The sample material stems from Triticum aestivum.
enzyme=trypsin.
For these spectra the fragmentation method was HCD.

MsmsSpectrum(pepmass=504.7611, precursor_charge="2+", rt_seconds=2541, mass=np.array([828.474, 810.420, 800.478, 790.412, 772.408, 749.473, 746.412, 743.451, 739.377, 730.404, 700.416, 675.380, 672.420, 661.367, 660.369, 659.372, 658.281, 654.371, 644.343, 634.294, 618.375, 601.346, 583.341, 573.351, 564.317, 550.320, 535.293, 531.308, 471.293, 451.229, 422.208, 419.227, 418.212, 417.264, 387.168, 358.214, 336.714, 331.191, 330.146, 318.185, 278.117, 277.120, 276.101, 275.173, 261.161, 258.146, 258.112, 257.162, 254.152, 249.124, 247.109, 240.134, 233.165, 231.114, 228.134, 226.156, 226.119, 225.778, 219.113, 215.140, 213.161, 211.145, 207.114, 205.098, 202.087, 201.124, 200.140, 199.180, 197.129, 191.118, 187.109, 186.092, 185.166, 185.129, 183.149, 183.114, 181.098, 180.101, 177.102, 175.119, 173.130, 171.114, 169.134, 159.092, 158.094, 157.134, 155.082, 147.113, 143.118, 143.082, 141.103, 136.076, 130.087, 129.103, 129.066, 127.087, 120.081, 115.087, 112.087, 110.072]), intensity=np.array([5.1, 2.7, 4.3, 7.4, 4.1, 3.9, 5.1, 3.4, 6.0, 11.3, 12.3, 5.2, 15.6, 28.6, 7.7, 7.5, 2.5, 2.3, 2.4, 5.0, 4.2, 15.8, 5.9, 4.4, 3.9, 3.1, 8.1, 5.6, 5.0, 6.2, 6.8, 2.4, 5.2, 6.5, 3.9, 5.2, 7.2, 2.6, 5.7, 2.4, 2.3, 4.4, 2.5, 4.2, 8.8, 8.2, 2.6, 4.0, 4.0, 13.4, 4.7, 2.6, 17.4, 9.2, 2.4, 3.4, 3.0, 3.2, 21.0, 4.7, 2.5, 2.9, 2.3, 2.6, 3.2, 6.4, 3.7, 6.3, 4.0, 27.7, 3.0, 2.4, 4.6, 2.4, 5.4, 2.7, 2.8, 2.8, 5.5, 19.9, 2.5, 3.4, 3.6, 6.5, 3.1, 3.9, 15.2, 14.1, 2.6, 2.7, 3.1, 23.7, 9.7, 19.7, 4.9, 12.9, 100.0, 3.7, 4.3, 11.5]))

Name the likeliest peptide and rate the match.
- AFEPLFER (0.98)

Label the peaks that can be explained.
175.119 is y1+ | 451.229 is y3+ | 564.317 is y4+ | 661.367 is y5+ | 331.191 is y5++ | 790.412 is y6+ | 219.113 is b2+ | 158.094 is y1-NH3+ | 644.343 is y5-NH3+ | 772.408 is y6-H2O+ | 330.146 is b3-H2O+ | 191.118 is a2+ | 358.214 is internal PLF | 112.087 is imm R-NH3 | 120.081 is imm F

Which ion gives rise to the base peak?
The identity of the m/z 120.081 peak is imm F: the immonium ion of phenylalanine.